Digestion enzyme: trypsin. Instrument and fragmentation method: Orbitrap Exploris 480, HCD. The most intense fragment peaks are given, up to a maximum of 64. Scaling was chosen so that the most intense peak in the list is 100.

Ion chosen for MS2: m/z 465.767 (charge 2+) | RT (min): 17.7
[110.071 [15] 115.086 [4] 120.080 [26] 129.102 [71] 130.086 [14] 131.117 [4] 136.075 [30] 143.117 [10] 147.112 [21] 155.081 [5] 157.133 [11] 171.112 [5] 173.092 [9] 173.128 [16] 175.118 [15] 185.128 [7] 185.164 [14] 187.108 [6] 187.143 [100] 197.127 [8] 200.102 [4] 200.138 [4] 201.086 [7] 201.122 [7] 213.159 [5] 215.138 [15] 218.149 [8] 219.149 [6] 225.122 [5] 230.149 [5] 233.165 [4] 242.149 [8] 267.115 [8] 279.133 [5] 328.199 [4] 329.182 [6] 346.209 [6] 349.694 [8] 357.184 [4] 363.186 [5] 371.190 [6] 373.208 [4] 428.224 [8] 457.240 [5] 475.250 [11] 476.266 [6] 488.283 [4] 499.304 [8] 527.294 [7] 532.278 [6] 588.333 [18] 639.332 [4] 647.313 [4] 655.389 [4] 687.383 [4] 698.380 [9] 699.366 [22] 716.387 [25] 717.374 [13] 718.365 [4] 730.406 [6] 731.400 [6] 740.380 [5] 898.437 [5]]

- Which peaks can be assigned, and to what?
  147.112 [y1], 218.149 [y2], 346.209 [y3], 475.250 [y4], 588.333 [y5], 716.387 [y6], 215.138 [b2], 129.102 [y1-H2O], 130.086 [y1-NH3], 200.138 [y2-H2O], 201.122 [y2-NH3], 328.199 [y3-H2O], 329.182 [y3-NH3], 457.240 [y4-H2O], 698.380 [y6-H2O], 699.366 [y6-NH3], 349.694 [y6-H2O++], 197.127 [b2-H2O], 187.143 [a2], 371.190 [int. QLE]

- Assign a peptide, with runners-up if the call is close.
  TLQLEQAK (prob. 0.99)